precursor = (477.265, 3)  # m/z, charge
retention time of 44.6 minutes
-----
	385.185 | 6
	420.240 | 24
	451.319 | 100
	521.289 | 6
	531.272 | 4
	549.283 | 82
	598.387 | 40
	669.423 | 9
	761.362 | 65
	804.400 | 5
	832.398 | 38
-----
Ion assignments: 451.319 is y1 | 598.387 is y2 | 669.423 is y3 | 420.240 is b1 | 549.283 is b2 | 761.362 is b4 | 832.398 is b5 | 531.272 is b2-H2O | 521.289 is a2 | 804.400 is a5
Sequence: (+304.21)-DEPDAFK(+304.21)
Match confidence: 0.99
Modifications: a TMTpro tag on the N-terminus and a TMTpro tag on K7
Intensity explained: 98%
Backbone bonds with an ion: 5 of 6
Protein: Prolyl 4-hydroxylase subunit alpha-1 (P4HA1, P13674)
Position in protein: 436-442
Protein's organism: Homo sapiens
Observed mass: 1428.773 Da
Order not shown by the fragments: P3-D4

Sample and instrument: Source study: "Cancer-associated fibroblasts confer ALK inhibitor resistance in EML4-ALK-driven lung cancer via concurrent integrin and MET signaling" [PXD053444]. Organism: Homo sapiens. Urea lysis, reduction/alkylation, Lys-C digestion, TMTpro 16-plex labelling, pooling, high-pH reversed-phase fractionation into 24 concatenated fractions; nanoLC C18 120-min gradient, Q Exactive HF-X, top-20 DDA. Recorded for this sample: run type: fraction series; extract: whole proteome (no phospho-enrichment); tmt channels: vehicle (DMSO) or ALK inhibitor (AL1), monoculture or coculture with fibroblasts, 4 replicates each; fraction: 07.